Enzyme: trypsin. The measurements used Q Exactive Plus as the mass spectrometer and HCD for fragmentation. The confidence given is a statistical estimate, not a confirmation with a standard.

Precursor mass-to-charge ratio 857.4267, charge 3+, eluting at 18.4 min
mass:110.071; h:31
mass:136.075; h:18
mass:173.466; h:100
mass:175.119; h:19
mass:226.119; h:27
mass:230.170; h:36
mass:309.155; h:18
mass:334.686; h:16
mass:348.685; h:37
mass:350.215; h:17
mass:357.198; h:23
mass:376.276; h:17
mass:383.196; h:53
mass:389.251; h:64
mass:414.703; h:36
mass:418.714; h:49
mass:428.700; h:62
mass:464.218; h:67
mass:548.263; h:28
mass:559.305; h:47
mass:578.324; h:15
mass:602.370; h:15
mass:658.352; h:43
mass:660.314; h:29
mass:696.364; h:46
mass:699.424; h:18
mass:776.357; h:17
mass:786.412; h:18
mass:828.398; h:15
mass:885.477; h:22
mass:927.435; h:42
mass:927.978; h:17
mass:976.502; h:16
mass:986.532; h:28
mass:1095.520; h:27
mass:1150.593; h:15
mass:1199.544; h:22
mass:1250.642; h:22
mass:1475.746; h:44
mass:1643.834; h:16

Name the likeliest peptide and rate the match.
[TMT6plex]-SAGGGHC[Carbamidomethyl]APAPQTYTVQPGDTLR
Probability: 99%

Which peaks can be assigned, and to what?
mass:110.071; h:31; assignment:H immonium
mass:136.075; h:18; assignment:Y immonium
mass:173.466; h:100; assignment:n/a
mass:175.119; h:19; assignment:y1
mass:226.119; h:27; assignment:internal PQ
mass:230.170; h:36; assignment:cleaved tag
mass:309.155; h:18; assignment:n/a
mass:334.686; h:16; assignment:n/a
mass:348.685; h:37; assignment:b6^2+
mass:350.215; h:17; assignment:n/a
mass:357.198; h:23; assignment:n/a
mass:376.276; h:17; assignment:n/a
mass:383.196; h:53; assignment:n/a
mass:389.251; h:64; assignment:y3
mass:414.703; h:36; assignment:n/a
mass:418.714; h:49; assignment:n/a
mass:428.700; h:62; assignment:b7^2+
mass:464.218; h:67; assignment:b8^2+
mass:548.263; h:28; assignment:b10^2+
mass:559.305; h:47; assignment:b5
mass:578.324; h:15; assignment:n/a
mass:602.370; h:15; assignment:n/a
mass:658.352; h:43; assignment:y6
mass:660.314; h:29; assignment:n/a
mass:696.364; h:46; assignment:b6
mass:699.424; h:18; assignment:n/a
mass:776.357; h:17; assignment:n/a
mass:786.412; h:18; assignment:y7
mass:828.398; h:15; assignment:n/a
mass:885.477; h:22; assignment:y8
mass:927.435; h:42; assignment:b8
mass:927.978; h:17; assignment:n/a
mass:976.502; h:16; assignment:n/a
mass:986.532; h:28; assignment:y9
mass:1095.520; h:27; assignment:b10
mass:1150.593; h:15; assignment:n/a
mass:1199.544; h:22; assignment:n/a
mass:1250.642; h:22; assignment:y11
mass:1475.746; h:44; assignment:y13
mass:1643.834; h:16; assignment:y15

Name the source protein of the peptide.
LysM domain-containing protein (CTHT_0025200, G0S5W8, Chaetomium thermophilum), residues 208 to 230.

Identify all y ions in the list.
y1, y3, y6, y7, y8, y9, y11, y13 and y15.

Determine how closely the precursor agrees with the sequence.
Error +1.4 ppm vs. calculated m/z 857.4255.